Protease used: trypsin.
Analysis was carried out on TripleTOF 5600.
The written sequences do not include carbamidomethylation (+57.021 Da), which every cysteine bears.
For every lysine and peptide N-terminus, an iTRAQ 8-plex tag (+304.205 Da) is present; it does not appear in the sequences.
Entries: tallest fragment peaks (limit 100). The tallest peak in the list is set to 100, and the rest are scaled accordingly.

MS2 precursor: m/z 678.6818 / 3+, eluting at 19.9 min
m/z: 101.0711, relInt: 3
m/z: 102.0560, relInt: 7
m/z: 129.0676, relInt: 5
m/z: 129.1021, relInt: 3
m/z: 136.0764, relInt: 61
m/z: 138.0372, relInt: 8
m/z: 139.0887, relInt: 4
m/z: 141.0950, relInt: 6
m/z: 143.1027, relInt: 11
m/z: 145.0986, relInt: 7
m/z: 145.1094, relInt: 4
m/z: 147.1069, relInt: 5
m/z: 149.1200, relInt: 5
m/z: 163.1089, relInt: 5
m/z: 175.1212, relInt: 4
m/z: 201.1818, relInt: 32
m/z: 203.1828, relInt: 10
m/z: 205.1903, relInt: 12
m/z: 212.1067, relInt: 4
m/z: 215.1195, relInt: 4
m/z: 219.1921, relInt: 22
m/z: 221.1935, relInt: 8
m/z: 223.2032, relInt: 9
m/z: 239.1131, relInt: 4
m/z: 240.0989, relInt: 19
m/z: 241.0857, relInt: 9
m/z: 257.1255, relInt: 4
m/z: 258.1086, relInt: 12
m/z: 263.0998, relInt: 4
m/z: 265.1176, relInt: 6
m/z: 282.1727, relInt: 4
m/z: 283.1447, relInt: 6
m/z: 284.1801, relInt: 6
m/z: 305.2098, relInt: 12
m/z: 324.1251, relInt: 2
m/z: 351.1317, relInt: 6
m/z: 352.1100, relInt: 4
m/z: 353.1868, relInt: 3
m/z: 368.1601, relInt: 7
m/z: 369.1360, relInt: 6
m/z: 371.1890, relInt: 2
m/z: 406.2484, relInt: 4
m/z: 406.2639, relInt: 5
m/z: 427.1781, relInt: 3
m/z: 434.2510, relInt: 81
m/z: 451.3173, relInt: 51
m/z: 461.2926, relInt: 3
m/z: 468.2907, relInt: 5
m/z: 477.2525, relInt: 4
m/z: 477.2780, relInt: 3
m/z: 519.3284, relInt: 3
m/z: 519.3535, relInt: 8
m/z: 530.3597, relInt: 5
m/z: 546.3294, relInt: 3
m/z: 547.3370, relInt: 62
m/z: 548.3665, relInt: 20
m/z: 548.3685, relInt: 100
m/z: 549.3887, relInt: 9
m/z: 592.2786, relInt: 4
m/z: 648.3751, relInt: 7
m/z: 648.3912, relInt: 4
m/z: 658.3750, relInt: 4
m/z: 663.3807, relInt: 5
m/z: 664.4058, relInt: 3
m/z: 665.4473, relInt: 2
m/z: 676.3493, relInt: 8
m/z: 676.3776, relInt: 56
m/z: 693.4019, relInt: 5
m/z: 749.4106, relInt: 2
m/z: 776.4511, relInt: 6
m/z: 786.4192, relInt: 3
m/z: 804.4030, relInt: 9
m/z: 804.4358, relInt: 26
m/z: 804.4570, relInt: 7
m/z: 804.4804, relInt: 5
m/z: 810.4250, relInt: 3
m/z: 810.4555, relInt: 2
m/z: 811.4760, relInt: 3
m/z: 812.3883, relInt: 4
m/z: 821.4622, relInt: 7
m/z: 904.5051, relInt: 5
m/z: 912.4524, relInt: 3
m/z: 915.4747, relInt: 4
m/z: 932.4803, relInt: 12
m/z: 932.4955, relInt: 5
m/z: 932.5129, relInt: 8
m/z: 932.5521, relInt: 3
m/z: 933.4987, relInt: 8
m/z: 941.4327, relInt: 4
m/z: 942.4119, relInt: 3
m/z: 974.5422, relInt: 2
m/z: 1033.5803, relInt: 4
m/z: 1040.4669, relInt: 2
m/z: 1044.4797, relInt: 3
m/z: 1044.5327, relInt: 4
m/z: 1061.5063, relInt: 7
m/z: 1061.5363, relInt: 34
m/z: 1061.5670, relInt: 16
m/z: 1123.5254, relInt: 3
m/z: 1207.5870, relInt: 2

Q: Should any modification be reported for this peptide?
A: None.

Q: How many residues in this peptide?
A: Peptide length = 11 residues.

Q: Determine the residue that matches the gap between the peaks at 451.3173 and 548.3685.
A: Here the gap is 97.0512, a match for proline (P) with its residue mass of 97.0528.

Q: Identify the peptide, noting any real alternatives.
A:
* ELEQQEYFDPK (confidence 0.99)

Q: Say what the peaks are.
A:
- 101.0711: immonium Q
- 102.0560: immonium E
- 136.0764: immonium Y
- 240.0989: int(EQ-H2O)
- 257.1255: int(QQ)
- 258.1086: int(EQ)
- 263.0998: int(FD)
- 305.2098: cleaved tag
- 371.1890: int(LEQ)
- 434.2510: b1
- 451.3173: y1
- 530.3597: y2-H2O
- 547.3370: b2
- 548.3685: y2
- 676.3776: b3
- 786.4192: b4-H2O
- 804.4358: b4
- 810.4555: y4
- 904.5051: a5
- 915.4747: b5-NH3
- 932.4955: b5
- 1061.5363: b6

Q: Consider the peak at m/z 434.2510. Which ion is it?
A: mz=434.2510; ion=b1; description=the first residue (E), charge 1+

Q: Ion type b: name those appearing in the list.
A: b1, b2, b3, b4, b5 and b6.

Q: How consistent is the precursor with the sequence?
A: Theory gives m/z 678.6928; the error is then -16.3 ppm.

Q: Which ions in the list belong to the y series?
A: y1, y2 and y4.